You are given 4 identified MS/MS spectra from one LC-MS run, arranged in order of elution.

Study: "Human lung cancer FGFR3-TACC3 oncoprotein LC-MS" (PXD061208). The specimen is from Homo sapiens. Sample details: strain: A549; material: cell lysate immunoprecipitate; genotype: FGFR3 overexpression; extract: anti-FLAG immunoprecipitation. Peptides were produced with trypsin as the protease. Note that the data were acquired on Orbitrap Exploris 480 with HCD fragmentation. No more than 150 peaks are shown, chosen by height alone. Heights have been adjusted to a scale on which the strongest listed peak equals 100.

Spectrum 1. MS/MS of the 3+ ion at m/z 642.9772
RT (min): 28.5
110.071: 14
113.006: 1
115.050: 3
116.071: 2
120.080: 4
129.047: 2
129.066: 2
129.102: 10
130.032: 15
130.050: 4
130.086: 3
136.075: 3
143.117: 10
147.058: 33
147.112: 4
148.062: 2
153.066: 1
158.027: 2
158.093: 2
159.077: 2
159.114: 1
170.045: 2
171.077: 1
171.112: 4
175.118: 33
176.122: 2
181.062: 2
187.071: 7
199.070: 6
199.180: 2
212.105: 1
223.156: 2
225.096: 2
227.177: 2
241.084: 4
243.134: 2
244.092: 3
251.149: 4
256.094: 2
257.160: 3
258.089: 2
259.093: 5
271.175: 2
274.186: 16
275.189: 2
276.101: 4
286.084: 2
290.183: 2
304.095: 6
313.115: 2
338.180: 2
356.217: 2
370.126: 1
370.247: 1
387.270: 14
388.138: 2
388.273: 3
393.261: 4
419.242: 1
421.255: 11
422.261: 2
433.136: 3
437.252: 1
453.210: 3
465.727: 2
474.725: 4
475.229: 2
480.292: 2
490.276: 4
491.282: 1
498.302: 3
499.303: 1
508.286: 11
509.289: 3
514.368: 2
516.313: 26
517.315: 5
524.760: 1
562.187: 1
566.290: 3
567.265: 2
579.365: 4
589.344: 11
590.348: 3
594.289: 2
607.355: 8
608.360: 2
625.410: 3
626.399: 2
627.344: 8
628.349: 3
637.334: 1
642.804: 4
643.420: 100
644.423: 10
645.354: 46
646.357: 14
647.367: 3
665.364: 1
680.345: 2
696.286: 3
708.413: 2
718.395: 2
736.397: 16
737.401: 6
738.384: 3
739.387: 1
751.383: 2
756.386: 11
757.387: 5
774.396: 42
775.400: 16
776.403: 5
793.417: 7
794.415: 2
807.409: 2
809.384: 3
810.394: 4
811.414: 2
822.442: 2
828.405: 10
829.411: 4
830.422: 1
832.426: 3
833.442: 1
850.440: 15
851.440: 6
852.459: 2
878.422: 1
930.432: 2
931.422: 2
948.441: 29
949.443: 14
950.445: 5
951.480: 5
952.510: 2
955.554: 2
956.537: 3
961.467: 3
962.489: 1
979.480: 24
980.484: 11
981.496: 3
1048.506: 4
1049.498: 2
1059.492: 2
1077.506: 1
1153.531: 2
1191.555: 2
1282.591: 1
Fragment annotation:
m/z 110.071: immonium H
m/z 115.050: int. GG
m/z 143.117: a2
m/z 158.093: y1-NH3
m/z 159.077: int. EG-CO
m/z 171.112: b2
m/z 175.118: y1
m/z 176.122: y1 M+1
m/z 187.071: int. EG
m/z 223.156: int. LH-CO
m/z 225.096: int. HS
m/z 243.134: int. EI
m/z 244.092: int. EGG
m/z 251.149: int. LH
m/z 257.160: y2-NH3
m/z 259.093: int. EE
m/z 274.186: y2
m/z 275.189: y2 M+1
m/z 276.101: int. EC[+71.0371]-CO
m/z 286.084: int. EC[+71.0371]-H2O
m/z 304.095: int. EC[+71.0371]
m/z 338.180: int. LHS
m/z 370.247: y3-NH3
m/z 387.270: y3
m/z 388.273: y3 M+1
m/z 393.261: a4
m/z 421.255: b4
m/z 422.261: b4 M+1
m/z 433.136: int. EC[+71.0371]E
m/z 437.252: int. VLHS
m/z 453.210: int. HSVE
m/z 474.725: y7^2
m/z 475.229: y7^2 M+1
m/z 480.292: a5
m/z 490.276: b5-H2O
m/z 491.282: b5-H2O M+1
m/z 498.302: y4-H2O
m/z 499.303: y4-H2O M+1
m/z 508.286: b5
m/z 509.289: b5 M+1
m/z 516.313: y4
m/z 517.315: y4 M+1
m/z 589.344: b6-H2O
m/z 590.348: b6-H2O M+1
m/z 607.355: b6
m/z 608.360: b6 M+1
m/z 627.344: y5-H2O
m/z 628.349: y5-H2O M+1
m/z 645.354: y5
m/z 646.357: y5 M+1
m/z 736.397: b7
m/z 737.401: b7 M+1
m/z 756.386: y6-H2O
m/z 757.387: y6-H2O M+1
m/z 774.396: y6
m/z 775.400: y6 M+1
m/z 776.403: y6 M+2
m/z 793.417: b8
m/z 794.415: b8 M+1
m/z 822.442: a9
m/z 832.426: b9-H2O
m/z 850.440: b9
m/z 851.440: b9 M+1
m/z 930.432: y7-H2O
m/z 931.422: y7-NH3
m/z 948.441: y7
m/z 949.443: y7 M+1
m/z 950.445: y7 M+2
m/z 951.480: a10
m/z 961.467: b10-H2O
m/z 979.480: b10
m/z 980.484: b10 M+1
m/z 1153.531: b11
Leading candidate: AVLHSVEGGEC[+71.0371]EEEIVR (fairly confident, 90%)

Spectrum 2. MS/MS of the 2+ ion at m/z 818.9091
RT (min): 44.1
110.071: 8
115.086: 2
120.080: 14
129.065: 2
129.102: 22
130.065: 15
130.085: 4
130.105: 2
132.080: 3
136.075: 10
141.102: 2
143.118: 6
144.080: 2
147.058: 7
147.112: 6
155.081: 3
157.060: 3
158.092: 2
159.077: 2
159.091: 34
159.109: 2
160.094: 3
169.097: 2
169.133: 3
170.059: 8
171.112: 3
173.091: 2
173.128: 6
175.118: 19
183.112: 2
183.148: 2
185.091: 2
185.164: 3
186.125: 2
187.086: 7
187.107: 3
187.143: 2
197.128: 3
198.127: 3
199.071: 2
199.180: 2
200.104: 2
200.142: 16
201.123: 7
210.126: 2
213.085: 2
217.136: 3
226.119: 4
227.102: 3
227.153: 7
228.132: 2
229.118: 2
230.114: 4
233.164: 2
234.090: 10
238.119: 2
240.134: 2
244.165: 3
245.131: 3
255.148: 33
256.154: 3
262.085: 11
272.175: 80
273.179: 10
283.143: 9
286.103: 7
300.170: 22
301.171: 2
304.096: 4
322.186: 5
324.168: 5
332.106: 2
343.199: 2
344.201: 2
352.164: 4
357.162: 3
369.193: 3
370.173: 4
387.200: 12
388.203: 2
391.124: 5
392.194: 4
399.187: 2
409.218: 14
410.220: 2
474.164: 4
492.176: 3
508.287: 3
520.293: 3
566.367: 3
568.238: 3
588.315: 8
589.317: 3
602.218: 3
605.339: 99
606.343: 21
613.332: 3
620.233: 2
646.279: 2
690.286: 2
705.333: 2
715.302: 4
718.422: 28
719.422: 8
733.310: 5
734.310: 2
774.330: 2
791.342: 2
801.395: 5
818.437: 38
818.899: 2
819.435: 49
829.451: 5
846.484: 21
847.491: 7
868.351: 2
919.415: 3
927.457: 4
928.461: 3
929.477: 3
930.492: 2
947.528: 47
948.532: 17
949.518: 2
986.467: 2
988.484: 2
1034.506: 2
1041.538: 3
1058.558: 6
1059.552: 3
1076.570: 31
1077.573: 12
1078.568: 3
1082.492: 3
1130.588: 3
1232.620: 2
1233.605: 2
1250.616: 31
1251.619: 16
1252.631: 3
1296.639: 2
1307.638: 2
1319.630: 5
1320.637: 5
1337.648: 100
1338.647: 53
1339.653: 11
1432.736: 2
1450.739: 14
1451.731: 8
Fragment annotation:
m/z 120.080: immonium F
m/z 158.092: y1-NH3
m/z 159.091: immonium W
m/z 160.094: immonium W M+1
m/z 169.097: int. VS-H2O
m/z 169.133: int. PV-CO
m/z 173.128: int. LS-CO
m/z 175.118: y1
m/z 183.112: int. LS-H2O
m/z 187.107: int. VS
m/z 197.128: int. PV
m/z 201.123: int. LS
m/z 230.114: int. TQ
m/z 234.090: int. SC[+71.0371]-CO
m/z 262.085: int. SC[+71.0371]
m/z 272.175: a2
m/z 273.179: a2 M+1
m/z 300.170: b2
m/z 301.171: b2 M+1
m/z 304.096: int. C[+71.0371]E
m/z 322.186: y2
m/z 343.199: int. TQL
m/z 369.193: b3-H2O
m/z 387.200: b3
m/z 388.203: b3 M+1
m/z 391.124: int. SC[+71.0371]E
m/z 392.194: y3-NH3
m/z 409.218: y3
m/z 410.220: y3 M+1
m/z 492.176: int. SC[+71.0371]ET
m/z 508.287: y4
m/z 588.315: y5-NH3
m/z 589.317: y5-NH3 M+1
m/z 605.339: y5
m/z 606.343: y5 M+1
m/z 690.286: b5
m/z 718.422: y6
m/z 719.422: y6 M+1
m/z 791.342: b6
m/z 829.451: y7-NH3
m/z 846.484: y7
m/z 847.491: y7 M+1
m/z 947.528: y8
m/z 948.532: y8 M+1
m/z 1058.558: y9-H2O
m/z 1059.552: y9-H2O M+1
m/z 1076.570: y9
m/z 1077.573: y9 M+1
m/z 1078.568: y9 M+2
m/z 1250.616: y10
m/z 1251.619: y10 M+1
m/z 1252.631: y10 M+2
m/z 1319.630: y11-H2O
m/z 1320.637: y11-H2O M+1
m/z 1337.648: y11
m/z 1338.647: y11 M+1
m/z 1339.653: y11 M+2
m/z 1450.739: y12
m/z 1451.731: y12 M+1
Leading candidate: WLSC[+71.0371]ETQLPVSFR (fairly confident, 90%)

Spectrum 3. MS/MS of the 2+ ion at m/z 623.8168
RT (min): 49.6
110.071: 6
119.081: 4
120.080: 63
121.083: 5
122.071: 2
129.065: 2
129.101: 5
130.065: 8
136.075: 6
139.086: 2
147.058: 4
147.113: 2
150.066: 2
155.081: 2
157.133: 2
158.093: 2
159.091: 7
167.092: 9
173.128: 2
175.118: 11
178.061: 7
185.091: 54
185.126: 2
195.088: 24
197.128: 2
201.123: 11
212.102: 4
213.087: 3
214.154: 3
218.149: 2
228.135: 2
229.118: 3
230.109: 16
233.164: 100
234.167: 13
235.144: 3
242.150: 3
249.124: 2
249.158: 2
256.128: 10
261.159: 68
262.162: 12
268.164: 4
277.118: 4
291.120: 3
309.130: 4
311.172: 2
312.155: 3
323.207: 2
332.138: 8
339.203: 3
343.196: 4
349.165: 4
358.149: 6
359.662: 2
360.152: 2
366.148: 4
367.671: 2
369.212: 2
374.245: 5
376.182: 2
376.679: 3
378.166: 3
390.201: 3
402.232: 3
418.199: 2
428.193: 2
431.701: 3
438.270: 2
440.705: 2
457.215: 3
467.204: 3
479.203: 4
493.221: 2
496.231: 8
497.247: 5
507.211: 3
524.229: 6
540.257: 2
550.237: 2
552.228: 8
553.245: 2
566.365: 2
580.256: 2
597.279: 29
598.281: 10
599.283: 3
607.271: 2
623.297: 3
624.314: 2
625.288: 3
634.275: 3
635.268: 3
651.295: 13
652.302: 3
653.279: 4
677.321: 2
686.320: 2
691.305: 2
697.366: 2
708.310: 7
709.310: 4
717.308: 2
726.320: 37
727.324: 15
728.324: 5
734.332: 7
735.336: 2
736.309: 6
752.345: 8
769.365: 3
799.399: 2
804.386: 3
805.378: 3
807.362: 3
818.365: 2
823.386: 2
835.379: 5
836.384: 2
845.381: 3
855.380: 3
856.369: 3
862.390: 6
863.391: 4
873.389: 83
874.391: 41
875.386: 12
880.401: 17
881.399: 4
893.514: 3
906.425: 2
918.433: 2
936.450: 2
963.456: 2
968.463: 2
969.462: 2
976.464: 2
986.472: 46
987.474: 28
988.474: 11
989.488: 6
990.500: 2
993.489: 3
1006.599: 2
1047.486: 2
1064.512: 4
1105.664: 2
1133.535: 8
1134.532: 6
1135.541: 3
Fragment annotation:
m/z 120.080: immonium F
m/z 121.083: immonium F M+1
m/z 158.093: y1-NH3
m/z 175.118: y1
m/z 233.164: a2
m/z 234.167: a2 M+1
m/z 249.124: int. TF
m/z 261.159: b2
m/z 262.162: b2 M+1
m/z 277.118: int. FE
m/z 332.138: y2-NH3
m/z 349.165: y2
m/z 360.152: int. FET-H2O
m/z 374.245: b3
m/z 378.166: int. FET
m/z 390.201: int. IFE
m/z 428.193: y6-H2O^2
m/z 479.203: y3-NH3
m/z 496.231: y3
m/z 580.256: y4-NH3
m/z 597.279: y4
m/z 598.281: y4 M+1
m/z 599.283: y4 M+2
m/z 708.310: y5-H2O
m/z 709.310: y5-H2O M+1
m/z 726.320: y5
m/z 727.324: y5 M+1
m/z 728.324: y5 M+2
m/z 855.380: y6-H2O
m/z 856.369: y6-NH3
m/z 873.389: y6
m/z 874.391: y6 M+1
m/z 875.386: y6 M+2
m/z 968.463: y7-H2O
m/z 969.462: y7-H2O M+1
m/z 986.472: y7
m/z 987.474: y7 M+1
m/z 988.474: y7 M+2
m/z 1133.535: y8
m/z 1134.532: y8 M+1
m/z 1135.541: y8 M+2
Leading candidate: LFIFETFC[+71.0371]R (fairly confident, 90%)

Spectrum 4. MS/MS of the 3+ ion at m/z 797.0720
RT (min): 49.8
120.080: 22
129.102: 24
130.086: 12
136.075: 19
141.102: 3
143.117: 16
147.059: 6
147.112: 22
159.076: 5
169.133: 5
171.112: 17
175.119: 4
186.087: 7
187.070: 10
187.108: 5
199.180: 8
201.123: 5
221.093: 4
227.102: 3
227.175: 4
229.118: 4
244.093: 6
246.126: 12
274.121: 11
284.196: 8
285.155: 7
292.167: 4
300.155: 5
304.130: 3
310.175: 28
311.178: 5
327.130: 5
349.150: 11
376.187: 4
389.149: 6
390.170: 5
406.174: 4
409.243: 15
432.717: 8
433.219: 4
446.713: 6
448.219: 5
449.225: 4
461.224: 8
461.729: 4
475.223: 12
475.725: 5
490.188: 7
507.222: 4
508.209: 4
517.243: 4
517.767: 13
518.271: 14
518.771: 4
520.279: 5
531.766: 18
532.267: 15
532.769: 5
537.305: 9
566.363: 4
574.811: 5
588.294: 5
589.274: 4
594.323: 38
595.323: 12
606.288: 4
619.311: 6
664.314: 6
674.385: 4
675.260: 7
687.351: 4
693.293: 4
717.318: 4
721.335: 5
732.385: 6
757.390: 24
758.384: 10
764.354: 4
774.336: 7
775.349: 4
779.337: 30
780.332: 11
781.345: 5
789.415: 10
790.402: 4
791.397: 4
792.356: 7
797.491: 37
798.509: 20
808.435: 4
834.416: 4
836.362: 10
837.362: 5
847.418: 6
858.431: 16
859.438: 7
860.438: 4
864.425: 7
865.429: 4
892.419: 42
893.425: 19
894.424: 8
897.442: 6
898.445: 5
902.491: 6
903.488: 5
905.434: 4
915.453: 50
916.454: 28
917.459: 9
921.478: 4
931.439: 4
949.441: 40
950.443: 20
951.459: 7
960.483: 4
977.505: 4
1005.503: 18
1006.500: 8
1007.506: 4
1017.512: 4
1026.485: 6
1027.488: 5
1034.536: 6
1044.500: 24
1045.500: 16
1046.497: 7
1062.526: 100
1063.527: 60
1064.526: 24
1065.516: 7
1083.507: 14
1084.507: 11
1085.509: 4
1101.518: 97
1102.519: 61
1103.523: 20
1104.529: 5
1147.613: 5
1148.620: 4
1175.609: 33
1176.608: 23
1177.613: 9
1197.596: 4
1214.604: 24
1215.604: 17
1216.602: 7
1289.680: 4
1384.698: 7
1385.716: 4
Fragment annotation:
m/z 120.080: immonium F
m/z 129.102: y1-H2O
m/z 130.086: y1-NH3
m/z 136.075: immonium Y
m/z 143.117: int. IG-CO
m/z 147.059: a1
m/z 147.112: y1
m/z 159.076: int. GT
m/z 171.112: int. IG
m/z 186.087: int. GQ
m/z 187.070: int. GE
m/z 199.180: int. II-CO
m/z 201.123: int. DI-CO
m/z 221.093: int. YG
m/z 227.175: int. II
m/z 229.118: int. DI
m/z 244.093: int. GEG
m/z 246.126: a2
m/z 274.121: b2
m/z 284.196: int. IIG
m/z 285.155: int. GQV
m/z 292.167: y2-H2O
m/z 300.155: int. IGE
m/z 310.175: y2
m/z 311.178: y2 M+1
m/z 349.150: int. YGQ
m/z 376.187: int. FDI
m/z 389.149: b3
m/z 390.170: b6^2
m/z 409.243: y3
m/z 446.713: b7^2
m/z 448.219: int. YGQV
m/z 517.243: b4
m/z 520.279: y4-NH3
m/z 531.766: b9^2
m/z 532.267: b9^2 M+1
m/z 532.769: b9^2 M+2
m/z 537.305: y4
m/z 594.323: y5
m/z 595.323: y5 M+1
m/z 664.314: b5
m/z 757.390: y6
m/z 779.337: b6
m/z 858.431: y7
m/z 859.438: y7 M+1
m/z 860.438: y7 M+2
m/z 864.425: a7
m/z 865.429: a7 M+1
m/z 892.419: b7
m/z 893.425: b7 M+1
m/z 894.424: b7 M+2
m/z 897.442: y8-H2O
m/z 898.445: y8-H2O M+1
m/z 915.453: y8
m/z 916.454: y8 M+1
m/z 917.459: y8 M+2
m/z 977.505: a8
m/z 1005.503: b8
m/z 1006.500: b8 M+1
m/z 1007.506: b8 M+2
m/z 1026.485: y9-H2O
m/z 1027.488: y9-H2O M+1
m/z 1034.536: a9
m/z 1044.500: y9
m/z 1045.500: y9 M+1
m/z 1046.497: y9 M+2
m/z 1062.526: b9
m/z 1063.527: b9 M+1
m/z 1064.526: b9 M+2
m/z 1083.507: y10-H2O
m/z 1084.507: y10-H2O M+1
m/z 1085.509: y10-H2O M+2
m/z 1101.518: y10
m/z 1102.519: y10 M+1
m/z 1103.523: y10 M+2
m/z 1104.529: y10 M+3
m/z 1147.613: a10
m/z 1148.620: a10 M+1
m/z 1175.609: b10
m/z 1176.608: b10 M+1
m/z 1177.613: b10 M+2
m/z 1214.604: y11
m/z 1215.604: y11 M+1
m/z 1216.602: y11 M+2
m/z 1384.698: y13
Leading candidate: C[+71.0371]VDKFDIIGIIGEGTYGQVYK (fairly confident, 90%)